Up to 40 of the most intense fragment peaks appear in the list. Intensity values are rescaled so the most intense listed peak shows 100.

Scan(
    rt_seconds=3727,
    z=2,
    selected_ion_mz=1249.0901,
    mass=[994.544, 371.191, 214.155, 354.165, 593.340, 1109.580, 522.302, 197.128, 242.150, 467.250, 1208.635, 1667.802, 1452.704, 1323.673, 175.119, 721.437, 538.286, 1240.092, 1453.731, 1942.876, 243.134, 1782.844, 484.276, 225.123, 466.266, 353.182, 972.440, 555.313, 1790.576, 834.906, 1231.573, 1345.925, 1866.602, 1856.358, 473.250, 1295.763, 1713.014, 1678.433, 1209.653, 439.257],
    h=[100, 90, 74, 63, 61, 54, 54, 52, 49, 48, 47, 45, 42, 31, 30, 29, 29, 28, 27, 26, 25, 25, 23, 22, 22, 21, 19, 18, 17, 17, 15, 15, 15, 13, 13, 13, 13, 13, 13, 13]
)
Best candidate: QIELAC[+57.0215]DSQEDVDSWKASFLR
Probability: 0.99
Mods: carbamidomethylation on C6
Elemental formula: C107H165N29O38S
Theoretical neutral mass: 2496.1591 Da
Error: +2.6 ppm
Matched intensity: 81%
Backbone bonds with an ion: 15 of 20
From protein: Dynamin-2 (DNM2, P50570)
Location: 602-622
Explained peaks:
- 994.54: y8
- 371.19: b3
- 214.16: a2
- 354.17: b3-NH3
- 593.34: y5
- 1109.58: y9
- 522.30: y4
- 242.15: b2
- 467.25: b4-NH3
- 1208.64: y10
- 1667.80: y14
- 1452.70: y12
- 1323.67: y11
- 175.12: y1
- 721.44: y6
- 538.29: b5-NH3
- 1240.09: parent-H2O++
- 1942.88: y16
- 243.13: int IE
- 1782.84: y15
- 484.28: b4
- 225.12: b2-NH3
- 466.27: b4-H2O
- 353.18: b3-H2O
- 555.31: b5
- 473.25: int SWKA

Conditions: The sample under study is from Homo sapiens. Sample conditions: clinical group: histologically normal; time: fetal; material: ovary; extract: basic reversed-phase peptide fractionation; method: basic reversed-phase fractionation, LTQ Orbitrap Elite; fraction: 12. Proteins were proteolysed with trypsin. How were the ions fragmented? By HCD.